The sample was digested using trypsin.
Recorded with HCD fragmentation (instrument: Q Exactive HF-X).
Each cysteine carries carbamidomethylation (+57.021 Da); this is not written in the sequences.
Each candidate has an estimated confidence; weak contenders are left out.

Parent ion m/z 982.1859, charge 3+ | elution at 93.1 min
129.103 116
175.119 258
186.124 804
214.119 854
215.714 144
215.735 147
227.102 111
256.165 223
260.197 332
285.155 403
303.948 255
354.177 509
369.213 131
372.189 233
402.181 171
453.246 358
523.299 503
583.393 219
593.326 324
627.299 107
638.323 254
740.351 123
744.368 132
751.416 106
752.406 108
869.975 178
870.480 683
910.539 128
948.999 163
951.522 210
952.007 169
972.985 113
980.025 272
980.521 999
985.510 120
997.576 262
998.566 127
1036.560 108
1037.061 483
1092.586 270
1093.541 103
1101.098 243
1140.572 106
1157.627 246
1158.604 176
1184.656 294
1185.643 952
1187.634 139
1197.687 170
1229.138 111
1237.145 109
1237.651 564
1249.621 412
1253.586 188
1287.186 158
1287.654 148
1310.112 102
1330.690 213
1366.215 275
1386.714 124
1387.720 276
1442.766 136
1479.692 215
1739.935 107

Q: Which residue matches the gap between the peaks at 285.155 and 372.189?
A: The gap comes to 87.034. The residue that fits is serine (S), residue mass 87.032.

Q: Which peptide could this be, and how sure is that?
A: {"NVASVCLQIGYPTVASVPHSIIN(+0.98)GYKR": "firm, 99%"}

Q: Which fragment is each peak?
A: 175.119 is y1; 186.124 is a2; 214.119 is b2; 285.155 is b3; 354.177 is b4-18; 369.213 is internal PTVA; 372.189 is b4; 402.181 is internal CLQ; 453.246 is b5-18; 523.299 is y4; 593.326 is y10^2; 638.323 is y5; 744.368 is b7; 751.416 is y6; 870.480 is y16^2; 951.522 is y8; 952.007 is y17^2; 980.521 is y18^2; 985.510 is b9; 1037.061 is y19^2; 1092.586 is y20-17^2; 1101.098 is y20^2; 1157.627 is y21^2; 1185.643 is y10; 1229.138 is y22-17^2; 1237.651 is y22^2; 1287.186 is y23^2; 1330.690 is y24^2; 1366.215 is y25^2; 1442.766 is y13; 1739.935 is y16

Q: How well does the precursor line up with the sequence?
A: The error is +2.8 ppm, given a calculated m/z of 982.1832.

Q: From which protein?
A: Large ribosomal subunit protein uL10 (Rplp0, P14869), residues 221 to 247.

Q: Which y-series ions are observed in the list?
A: y1, y4, y5, y6, y8, y10, y13, y16, y17, y18, y19, y20, y21, y22, y23, y24 and y25.